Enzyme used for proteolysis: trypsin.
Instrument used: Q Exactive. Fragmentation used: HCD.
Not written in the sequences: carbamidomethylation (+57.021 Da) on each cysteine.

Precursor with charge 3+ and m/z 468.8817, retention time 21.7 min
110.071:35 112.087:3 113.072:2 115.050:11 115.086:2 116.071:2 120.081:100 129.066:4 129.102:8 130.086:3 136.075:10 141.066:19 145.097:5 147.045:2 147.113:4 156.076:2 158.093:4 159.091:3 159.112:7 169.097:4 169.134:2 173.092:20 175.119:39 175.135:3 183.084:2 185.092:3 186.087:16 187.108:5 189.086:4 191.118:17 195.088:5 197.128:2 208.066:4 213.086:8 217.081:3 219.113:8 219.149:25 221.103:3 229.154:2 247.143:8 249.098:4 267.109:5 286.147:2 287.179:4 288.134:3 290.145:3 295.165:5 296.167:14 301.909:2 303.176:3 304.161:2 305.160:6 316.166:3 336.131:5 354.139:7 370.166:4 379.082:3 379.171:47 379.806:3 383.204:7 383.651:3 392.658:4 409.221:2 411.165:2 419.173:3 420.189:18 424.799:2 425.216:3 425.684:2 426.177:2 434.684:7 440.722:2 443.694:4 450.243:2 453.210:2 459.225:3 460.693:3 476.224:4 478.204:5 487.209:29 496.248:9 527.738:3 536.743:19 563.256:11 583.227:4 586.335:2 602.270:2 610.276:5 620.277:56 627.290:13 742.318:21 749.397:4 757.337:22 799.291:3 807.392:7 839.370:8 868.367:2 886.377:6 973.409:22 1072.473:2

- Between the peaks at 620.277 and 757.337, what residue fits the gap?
  Gap: 137.060 | Match: histidine (H) | Residue mass: 137.059

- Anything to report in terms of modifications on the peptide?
  No, none to report.

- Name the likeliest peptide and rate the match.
  GGAFVSEHGSWDR
How sure: 0.99

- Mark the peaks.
  immonium F (120.081) | y5 (620.277) | y6²⁺ (379.171) | y1 (175.119) | immonium H (110.071) | y8²⁺ (487.209) | internal FV-CO (219.149) | y8 (973.409) | y6 (757.337) | y9²⁺ (536.743) | internal AF-CO (191.118) | b3 (186.087) | b2 (115.050) | y4 (563.256) | internal AF (219.113) | internal FV (247.143) | internal VS-CO (159.112) | internal SEH (354.139) | y7-H2O²⁺ (434.684) | y7 (886.377) | internal EH (267.109) | y8-H2O²⁺ (478.204) | internal SEH-H2O (336.131) | y10²⁺ (610.276) | internal HG (195.088) | internal VS (187.108) | internal GA (129.066) | y6-H2O²⁺ (370.166) | a3 (158.093) | internal VS-H2O (169.097) | y7²⁺ (443.694) | internal EH-H2O (249.098) | internal SE-CO (189.086) | y3 (476.224) | y9-H2O²⁺ (527.738) | internal SE (217.081) | immonium R-NH3 (112.087) | y2 (290.145) | immonium W (159.091) | internal VSEH (453.210) | y5-H2O (602.270) | y9 (1072.473) | internal SEHG (411.165) | y7-H2O (868.367)

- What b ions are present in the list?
  b2 and b3.

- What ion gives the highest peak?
  The ion immonium F gives the peak at m/z 120.081; it corresponds to the immonium ion of phenylalanine.

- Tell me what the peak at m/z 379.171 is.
  m/z 379.171 is identified as y6²⁺, representing the last 6 residues (HGSWDR), charge 2+.

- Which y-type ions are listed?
  y1, y2, y3, y4, y5, y6, y7, y8, y9 and y10.